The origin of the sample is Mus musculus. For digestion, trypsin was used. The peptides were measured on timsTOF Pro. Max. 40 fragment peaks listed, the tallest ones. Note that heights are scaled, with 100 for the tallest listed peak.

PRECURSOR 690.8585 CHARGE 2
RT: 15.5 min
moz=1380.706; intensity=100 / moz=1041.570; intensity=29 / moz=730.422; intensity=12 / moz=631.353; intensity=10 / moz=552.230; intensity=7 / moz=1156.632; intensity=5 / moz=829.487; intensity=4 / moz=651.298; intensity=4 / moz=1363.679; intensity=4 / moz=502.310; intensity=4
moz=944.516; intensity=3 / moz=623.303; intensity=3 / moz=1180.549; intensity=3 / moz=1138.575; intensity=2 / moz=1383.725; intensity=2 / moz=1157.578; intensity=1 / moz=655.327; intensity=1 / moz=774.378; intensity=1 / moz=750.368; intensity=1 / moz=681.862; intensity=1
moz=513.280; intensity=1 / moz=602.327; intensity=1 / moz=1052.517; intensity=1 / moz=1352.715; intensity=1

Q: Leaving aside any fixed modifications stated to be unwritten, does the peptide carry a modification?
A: Yes, modified as follows: cyclisation to pyroglutamate on the N-terminus.

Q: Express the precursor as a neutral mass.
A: 1379.702 Da, calculated as (m/z − 1.00728) × 2.

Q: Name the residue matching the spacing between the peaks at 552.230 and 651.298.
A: The gap is 99.068, which matches valine (V), residue mass 99.068.

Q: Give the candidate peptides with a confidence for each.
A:
* [Gln->pyro-Glu]-QIDPDVVEAQRK	very strong, 99%

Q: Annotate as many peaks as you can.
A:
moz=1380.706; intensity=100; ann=parent / moz=1041.570; intensity=29; ann=y9 / moz=730.422; intensity=12; ann=y6 / moz=631.353; intensity=10; ann=y5 / moz=552.230; intensity=7; ann=b5 / moz=1156.632; intensity=5; ann=? / moz=829.487; intensity=4; ann=y7 / moz=651.298; intensity=4; ann=b6 / moz=1363.679; intensity=4; ann=? / moz=502.310; intensity=4; ann=y4
moz=944.516; intensity=3; ann=y8 / moz=623.303; intensity=3; ann=a6 / moz=1180.549; intensity=3; ann=? / moz=1138.575; intensity=2; ann=? / moz=1383.725; intensity=2; ann=? / moz=1157.578; intensity=1; ann=? / moz=655.327; intensity=1; ann=? / moz=774.378; intensity=1; ann=? / moz=750.368; intensity=1; ann=b7 / moz=681.862; intensity=1; ann=?
moz=513.280; intensity=1; ann=? / moz=602.327; intensity=1; ann=? / moz=1052.517; intensity=1; ann=? / moz=1352.715; intensity=1; ann=?

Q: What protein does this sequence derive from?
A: Deubiquitinating protein VCPIP1 (Vcpip1, Q8CDG3), residues 1095 to 1106.

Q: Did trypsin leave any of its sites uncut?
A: Yes; the enzyme missed 1, after R11.

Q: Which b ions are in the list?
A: b5, b6 and b7.

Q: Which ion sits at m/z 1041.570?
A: m/z 1041.570 corresponds to y9, i.e. the last 9 residues (PDVVEAQRK), charge 1+.